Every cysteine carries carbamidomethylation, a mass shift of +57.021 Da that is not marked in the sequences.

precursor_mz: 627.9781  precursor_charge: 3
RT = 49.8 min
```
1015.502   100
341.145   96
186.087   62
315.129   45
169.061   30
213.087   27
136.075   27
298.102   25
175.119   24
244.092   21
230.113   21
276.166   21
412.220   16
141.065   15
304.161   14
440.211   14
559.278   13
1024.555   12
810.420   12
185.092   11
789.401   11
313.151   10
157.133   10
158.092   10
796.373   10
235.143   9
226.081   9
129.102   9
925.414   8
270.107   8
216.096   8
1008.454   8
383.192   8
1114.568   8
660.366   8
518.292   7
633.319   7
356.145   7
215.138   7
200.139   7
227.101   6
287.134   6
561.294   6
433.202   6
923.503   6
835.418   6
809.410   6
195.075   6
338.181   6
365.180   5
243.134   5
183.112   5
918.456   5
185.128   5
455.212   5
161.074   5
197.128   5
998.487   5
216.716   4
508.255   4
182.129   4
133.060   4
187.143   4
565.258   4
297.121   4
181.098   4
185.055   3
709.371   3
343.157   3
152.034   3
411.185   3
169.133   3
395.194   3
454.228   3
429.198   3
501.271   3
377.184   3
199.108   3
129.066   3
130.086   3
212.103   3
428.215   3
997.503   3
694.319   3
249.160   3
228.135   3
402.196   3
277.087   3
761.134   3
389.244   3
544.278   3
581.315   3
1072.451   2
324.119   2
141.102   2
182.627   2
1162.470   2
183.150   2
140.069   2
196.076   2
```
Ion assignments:
- 175.12: y1 +R
- 304.16: y2 +E
- 433.20: y3 +E
- 561.29: y4 +K
- 660.37: y5 +V
- 789.40: y6 +E
- 918.46: y7 +E
- 1015.50: y8 +P
- 508.26: y8^2
- 1114.57: y9 +V
- 186.09: b2 +AN
- 315.13: b3 +E
- 428.22: b4 +L
- 169.06: b2-NH3
- 297.12: b3-H2O
- 298.10: b3-NH3
- 411.19: b4-NH3
- 158.09: a2
- 287.13: a3
- 341.15: PDQ internal
- 356.15: PEE internal
- 440.21: PDQV internal
- 454.23: NELP internal
- 455.21: ELPD internal
Best match: ANELPDQVPEEVKEER
Estimated confidence: confident
Chemical formula: C79H128N22O31
Mass error: +0.5 ppm
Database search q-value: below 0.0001
Taxon: Proteus mirabilis
Measured neutral mass: 1880.912 Da
Residues the ladder does not order: A1-N2, P5-Q7

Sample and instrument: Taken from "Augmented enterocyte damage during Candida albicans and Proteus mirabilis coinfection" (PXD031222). The study covers Candida albicans and Proteus mirabilis HI4320. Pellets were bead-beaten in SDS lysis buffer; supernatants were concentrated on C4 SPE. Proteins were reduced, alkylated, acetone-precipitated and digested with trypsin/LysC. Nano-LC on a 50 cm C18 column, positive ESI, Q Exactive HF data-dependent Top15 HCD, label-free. Sample details: strain: HI4320; medium: KBM cell culture medium; treatment: none (unconditioned medium); time: 5 h. Proteolysis was carried out with trypsin. Analysis was carried out on Q Exactive HF.